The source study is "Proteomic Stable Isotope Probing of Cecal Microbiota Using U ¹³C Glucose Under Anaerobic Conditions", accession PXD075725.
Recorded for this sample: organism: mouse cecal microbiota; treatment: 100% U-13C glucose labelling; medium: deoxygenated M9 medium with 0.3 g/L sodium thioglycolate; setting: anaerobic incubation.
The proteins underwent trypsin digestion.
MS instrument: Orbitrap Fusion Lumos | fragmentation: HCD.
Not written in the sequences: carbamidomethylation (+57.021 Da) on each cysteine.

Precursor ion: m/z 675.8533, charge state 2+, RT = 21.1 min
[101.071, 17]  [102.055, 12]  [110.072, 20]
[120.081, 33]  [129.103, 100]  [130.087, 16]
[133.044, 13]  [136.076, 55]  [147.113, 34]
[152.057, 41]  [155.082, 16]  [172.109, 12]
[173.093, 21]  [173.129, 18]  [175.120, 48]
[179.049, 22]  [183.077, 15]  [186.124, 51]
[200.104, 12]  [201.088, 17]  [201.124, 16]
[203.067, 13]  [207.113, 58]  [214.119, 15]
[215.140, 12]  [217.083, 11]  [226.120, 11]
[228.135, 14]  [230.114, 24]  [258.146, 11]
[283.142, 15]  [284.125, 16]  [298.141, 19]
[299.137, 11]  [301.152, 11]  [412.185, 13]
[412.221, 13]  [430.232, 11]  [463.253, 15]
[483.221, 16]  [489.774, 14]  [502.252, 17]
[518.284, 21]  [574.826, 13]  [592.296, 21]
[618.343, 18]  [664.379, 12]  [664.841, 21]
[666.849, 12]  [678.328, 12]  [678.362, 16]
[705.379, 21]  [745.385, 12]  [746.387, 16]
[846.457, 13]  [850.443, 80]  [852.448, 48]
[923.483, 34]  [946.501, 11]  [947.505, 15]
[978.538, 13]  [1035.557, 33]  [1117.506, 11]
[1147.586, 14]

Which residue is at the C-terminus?
Arginine, i.e. R.

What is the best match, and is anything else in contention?
DSLGKGENVYLR (99%)

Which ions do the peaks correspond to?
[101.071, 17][n/a]  [102.055, 12][E immonium]  [110.072, 20][n/a]
[120.081, 33][n/a]  [129.103, 100][n/a]  [130.087, 16][n/a]
[133.044, 13][n/a]  [136.076, 55][Y immonium]  [147.113, 34][n/a]
[152.057, 41][n/a]  [155.082, 16][n/a]  [172.109, 12][n/a]
[173.093, 21][n/a]  [173.129, 18][n/a]  [175.120, 48][y1]
[179.049, 22][n/a]  [183.077, 15][n/a]  [186.124, 51][n/a]
[200.104, 12][n/a]  [201.088, 17][n/a]  [201.124, 16][n/a]
[203.067, 13][b2]  [207.113, 58][n/a]  [214.119, 15][n/a]
[215.140, 12][n/a]  [217.083, 11][n/a]  [226.120, 11][n/a]
[228.135, 14][n/a]  [230.114, 24][n/a]  [258.146, 11][int(SLG)]
[283.142, 15][n/a]  [284.125, 16][n/a]  [298.141, 19][b3-H2O]
[299.137, 11][n/a]  [301.152, 11][n/a]  [412.185, 13][n/a]
[412.221, 13][n/a]  [430.232, 11][n/a]  [463.253, 15][n/a]
[483.221, 16][n/a]  [489.774, 14][y8++]  [502.252, 17][n/a]
[518.284, 21][y9++]  [574.826, 13][y10++]  [592.296, 21][n/a]
[618.343, 18][y11++]  [664.379, 12][y5]  [664.841, 21][n/a]
[666.849, 12][precursor-H2O++]  [678.328, 12][n/a]  [678.362, 16][n/a]
[705.379, 21][n/a]  [745.385, 12][n/a]  [746.387, 16][n/a]
[846.457, 13][n/a]  [850.443, 80][y7]  [852.448, 48][n/a]
[923.483, 34][n/a]  [946.501, 11][n/a]  [947.505, 15][n/a]
[978.538, 13][y8]  [1035.557, 33][y9]  [1117.506, 11][n/a]
[1147.586, 14][n/a]

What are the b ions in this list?
b2.

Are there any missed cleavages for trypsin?
1, namely after K5.

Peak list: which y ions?
y1, y5, y7, y8, y9, y10 and y11.

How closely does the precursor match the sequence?
-1.4 ppm, based on a calculated m/z of 675.8542.